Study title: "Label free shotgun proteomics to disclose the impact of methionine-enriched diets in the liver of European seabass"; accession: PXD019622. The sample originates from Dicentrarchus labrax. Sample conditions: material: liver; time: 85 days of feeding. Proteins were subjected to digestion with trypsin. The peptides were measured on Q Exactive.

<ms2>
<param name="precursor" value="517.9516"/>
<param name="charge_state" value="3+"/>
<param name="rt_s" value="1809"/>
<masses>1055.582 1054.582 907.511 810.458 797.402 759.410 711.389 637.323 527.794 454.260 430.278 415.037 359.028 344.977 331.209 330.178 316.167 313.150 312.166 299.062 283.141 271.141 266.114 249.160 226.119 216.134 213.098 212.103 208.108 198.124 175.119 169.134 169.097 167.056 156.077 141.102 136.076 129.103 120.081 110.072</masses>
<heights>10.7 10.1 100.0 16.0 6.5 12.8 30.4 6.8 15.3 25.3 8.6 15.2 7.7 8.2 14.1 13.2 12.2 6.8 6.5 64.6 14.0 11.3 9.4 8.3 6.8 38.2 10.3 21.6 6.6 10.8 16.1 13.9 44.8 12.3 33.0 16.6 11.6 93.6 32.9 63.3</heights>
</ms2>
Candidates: {"SKNPAFPVGSHVVGR": "99%"}
Theoretical neutral mass: 1550.8318 Da
Mass error: +0.8 ppm
Precursor neutral mass: 1550.833 Da
Peak annotations: 110.072: H immonium, 120.081: F immonium, 141.102: int. PA-CO, 169.097: int. PA, 175.119: y1+, 198.124: b2-H2O+, 212.103: int. NP, 216.134: b2+, 283.141: int. NPA, 312.166: b3-H2O+, 313.150: b3-NH3+, 316.167: int. PAF, 330.178: b3+, 331.209: y3+, 430.278: y4+, 454.260: y9++, 527.794: y10++, 711.389: y7+, 810.458: y8+, 907.511: y9+, 1054.582: y10+, 1055.582: y10+ iso1